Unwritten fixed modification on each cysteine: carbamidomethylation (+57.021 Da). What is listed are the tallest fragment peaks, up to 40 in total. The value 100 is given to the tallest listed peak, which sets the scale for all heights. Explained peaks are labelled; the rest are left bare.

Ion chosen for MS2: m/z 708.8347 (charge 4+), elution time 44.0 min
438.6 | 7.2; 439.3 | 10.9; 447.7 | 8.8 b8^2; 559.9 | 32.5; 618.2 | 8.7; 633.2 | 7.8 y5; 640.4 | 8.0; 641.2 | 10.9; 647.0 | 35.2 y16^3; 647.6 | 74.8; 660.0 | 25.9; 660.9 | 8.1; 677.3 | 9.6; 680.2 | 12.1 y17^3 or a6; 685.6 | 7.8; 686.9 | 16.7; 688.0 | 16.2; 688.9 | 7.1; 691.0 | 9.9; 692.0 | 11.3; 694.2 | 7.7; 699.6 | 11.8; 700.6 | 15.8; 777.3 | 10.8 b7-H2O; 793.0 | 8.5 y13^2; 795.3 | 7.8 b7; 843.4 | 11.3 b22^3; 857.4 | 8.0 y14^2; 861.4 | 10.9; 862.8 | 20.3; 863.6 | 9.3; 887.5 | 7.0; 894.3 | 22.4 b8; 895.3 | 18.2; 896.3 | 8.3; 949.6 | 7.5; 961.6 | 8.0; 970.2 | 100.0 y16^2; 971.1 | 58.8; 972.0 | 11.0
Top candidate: NHNDLNSVPQEPYRFSETAQQAMR
Probability correct: 0.90
Runners-up: -
Modifications: none | Chemical formula: C119H182N38O41S | Error: +1.8 ppm | Cleavages seen: 6 of 23 | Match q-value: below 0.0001 | Protein: Lysosomal alpha-glucosidase (Gaa, P70699) | Observed mass: 2831.310 Da | Order taken from the database: N1-S7, P9-Q10, P12-A19, Q20-A22, M23-R24

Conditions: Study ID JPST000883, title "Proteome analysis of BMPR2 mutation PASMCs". Species sampled: Mus musculus. Experimental condition: material: pulmonary artery smooth muscle cells; treatment: hypoxia. The proteins were cleaved with trypsin. Analysis was carried out on Orbitrap Fusion ETD. Fragment m/z values are accurate only to about 0.5.